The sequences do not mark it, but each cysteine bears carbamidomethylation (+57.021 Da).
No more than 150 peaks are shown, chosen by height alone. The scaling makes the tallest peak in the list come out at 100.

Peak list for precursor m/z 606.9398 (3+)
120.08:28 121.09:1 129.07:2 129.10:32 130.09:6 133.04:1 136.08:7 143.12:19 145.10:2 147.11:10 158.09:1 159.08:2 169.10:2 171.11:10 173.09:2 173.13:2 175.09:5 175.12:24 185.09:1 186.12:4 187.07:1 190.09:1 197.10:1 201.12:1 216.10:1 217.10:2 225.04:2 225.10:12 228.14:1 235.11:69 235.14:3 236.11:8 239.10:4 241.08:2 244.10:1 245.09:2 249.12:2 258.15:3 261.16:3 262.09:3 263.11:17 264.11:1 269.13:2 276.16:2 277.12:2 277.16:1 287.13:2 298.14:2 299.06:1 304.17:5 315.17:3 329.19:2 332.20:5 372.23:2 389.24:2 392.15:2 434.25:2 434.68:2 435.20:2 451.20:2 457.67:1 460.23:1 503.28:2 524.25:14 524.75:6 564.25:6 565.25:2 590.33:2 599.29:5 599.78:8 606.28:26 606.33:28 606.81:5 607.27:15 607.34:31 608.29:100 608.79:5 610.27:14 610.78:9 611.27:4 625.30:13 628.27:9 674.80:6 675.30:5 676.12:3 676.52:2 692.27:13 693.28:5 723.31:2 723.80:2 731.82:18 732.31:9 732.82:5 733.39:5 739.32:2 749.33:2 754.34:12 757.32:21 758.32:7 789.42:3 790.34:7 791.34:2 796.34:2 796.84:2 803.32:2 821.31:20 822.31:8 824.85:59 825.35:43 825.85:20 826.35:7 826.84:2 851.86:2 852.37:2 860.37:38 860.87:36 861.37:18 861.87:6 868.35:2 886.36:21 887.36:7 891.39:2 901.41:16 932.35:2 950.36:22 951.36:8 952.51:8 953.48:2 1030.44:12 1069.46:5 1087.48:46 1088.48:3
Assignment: VAGENEGDRTPEEMER [99%]
Modified residues: none
Mass error: +6.9 ppm
Bonds covered: 14 of 15
Neutral mass: 1817.798 Da
Assigned peaks:
m/z 143.12: a2
m/z 158.09: y1-17
m/z 171.11: b2
m/z 175.12: y1
m/z 228.14: b3
m/z 287.13: y2-17
m/z 304.17: y2
m/z 435.20: y3
m/z 524.25: y8^2+
m/z 524.75: y8^2+ M+1
m/z 564.25: y4
m/z 565.25: y4 M+1
m/z 610.27: y10^2+
m/z 610.78: y10^2+ M+1
m/z 628.27: b12^2+
m/z 674.80: y11^2+
m/z 675.30: y11^2+ M+1
m/z 693.28: y5
m/z 723.31: y12-17^2+
m/z 723.80: y12-17^2+ M+1
m/z 731.82: y12^2+
m/z 749.33: b14-18^2+
m/z 790.34: y6
m/z 796.34: y13^2+
m/z 796.84: y13^2+ M+1
m/z 824.85: y14^2+
m/z 825.35: y14^2+ M+1
m/z 825.85: y14^2+ M+2
m/z 826.35: y14^2+ M+3
m/z 851.86: y15-17^2+
m/z 860.37: y15^2+
m/z 860.87: y15^2+ M+1
m/z 861.37: y15^2+ M+2
m/z 861.87: y15^2+ M+3
m/z 891.39: y7

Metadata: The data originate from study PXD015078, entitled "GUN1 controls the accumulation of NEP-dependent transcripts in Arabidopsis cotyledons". The sample was sourced from Arabidopsis thaliana. Protease for the digest: trypsin. Spectra from Q Exactive.